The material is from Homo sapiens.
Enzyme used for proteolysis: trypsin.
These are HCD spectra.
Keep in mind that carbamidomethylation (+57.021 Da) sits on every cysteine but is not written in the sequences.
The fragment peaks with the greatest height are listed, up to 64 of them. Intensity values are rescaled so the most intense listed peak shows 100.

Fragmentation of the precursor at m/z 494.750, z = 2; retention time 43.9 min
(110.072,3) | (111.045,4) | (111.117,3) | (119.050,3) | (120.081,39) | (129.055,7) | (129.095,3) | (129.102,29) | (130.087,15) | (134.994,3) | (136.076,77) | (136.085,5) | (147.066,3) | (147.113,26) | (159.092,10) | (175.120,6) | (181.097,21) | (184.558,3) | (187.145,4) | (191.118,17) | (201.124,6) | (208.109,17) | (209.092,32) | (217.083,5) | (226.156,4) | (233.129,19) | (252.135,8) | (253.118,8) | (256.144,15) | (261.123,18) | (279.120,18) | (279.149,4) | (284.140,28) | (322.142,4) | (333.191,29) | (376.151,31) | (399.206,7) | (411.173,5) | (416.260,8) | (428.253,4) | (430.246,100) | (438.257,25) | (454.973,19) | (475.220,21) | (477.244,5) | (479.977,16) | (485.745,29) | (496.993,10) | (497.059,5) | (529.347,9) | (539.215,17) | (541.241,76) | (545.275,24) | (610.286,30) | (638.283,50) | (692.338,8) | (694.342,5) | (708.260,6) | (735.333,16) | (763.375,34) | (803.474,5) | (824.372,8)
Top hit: QPAFDPWK
ID confidence: 0.99
PTMs: none; Molecular formula: C48H65N11O12; Intensity explained: 54%; Protein match: Cyclin-dependent kinase-like 5 (CDKL5, O76039); Location: 753-760; Observed mass: 987.485 Da
Fragment matches: 120.081 [Imm-F], 129.102 [y1-H2O], 130.087 [y1-NH3], 147.113 [y1], 159.092 [Imm-W], 208.109 [b2-H2O], 209.092 [b2-NH3], 256.144 [int(PW-CO)], 279.149 [b3-H2O], 284.140 [int(PW)], 333.191 [y2], 430.246 [y3], 485.745 [p-H2O++], 541.241 [b5-H2O], 545.275 [y4], 638.283 [b6-H2O], 692.338 [y5], 763.375 [y6], 824.372 [b7-H2O]